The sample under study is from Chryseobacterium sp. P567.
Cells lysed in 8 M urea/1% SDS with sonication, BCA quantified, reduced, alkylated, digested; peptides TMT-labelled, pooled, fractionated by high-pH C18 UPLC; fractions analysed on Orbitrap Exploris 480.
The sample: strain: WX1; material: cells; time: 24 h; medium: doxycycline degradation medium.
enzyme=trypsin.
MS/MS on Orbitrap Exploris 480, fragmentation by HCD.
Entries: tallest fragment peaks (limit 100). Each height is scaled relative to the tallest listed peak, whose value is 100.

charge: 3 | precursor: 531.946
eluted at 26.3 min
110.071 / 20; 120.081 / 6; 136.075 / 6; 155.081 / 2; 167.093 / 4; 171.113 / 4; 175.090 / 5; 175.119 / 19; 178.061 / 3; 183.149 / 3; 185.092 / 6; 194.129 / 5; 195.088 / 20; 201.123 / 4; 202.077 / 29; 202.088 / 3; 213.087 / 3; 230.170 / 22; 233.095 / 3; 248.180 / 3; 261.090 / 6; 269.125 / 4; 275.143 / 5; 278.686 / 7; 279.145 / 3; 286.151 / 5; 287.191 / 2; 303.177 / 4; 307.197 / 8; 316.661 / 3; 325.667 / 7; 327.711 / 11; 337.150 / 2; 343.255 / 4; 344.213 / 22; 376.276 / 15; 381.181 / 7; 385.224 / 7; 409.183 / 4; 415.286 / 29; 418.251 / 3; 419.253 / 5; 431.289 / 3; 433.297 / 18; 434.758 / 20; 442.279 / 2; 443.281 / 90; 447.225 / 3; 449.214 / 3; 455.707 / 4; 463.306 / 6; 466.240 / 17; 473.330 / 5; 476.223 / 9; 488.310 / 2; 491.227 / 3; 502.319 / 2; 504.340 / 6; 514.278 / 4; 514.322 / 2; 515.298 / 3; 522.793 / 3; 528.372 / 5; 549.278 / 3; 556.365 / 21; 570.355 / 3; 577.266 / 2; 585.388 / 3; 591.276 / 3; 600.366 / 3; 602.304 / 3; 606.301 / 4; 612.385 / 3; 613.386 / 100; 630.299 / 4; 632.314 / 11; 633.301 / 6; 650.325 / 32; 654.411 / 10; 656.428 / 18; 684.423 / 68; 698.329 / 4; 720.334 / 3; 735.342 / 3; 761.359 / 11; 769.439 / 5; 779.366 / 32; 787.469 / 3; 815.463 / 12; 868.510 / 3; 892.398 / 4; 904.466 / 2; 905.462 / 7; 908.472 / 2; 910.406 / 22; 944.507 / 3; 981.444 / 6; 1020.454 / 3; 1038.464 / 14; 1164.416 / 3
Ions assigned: none
Candidate: unassigned
Measured neutral mass: 1592.816 Da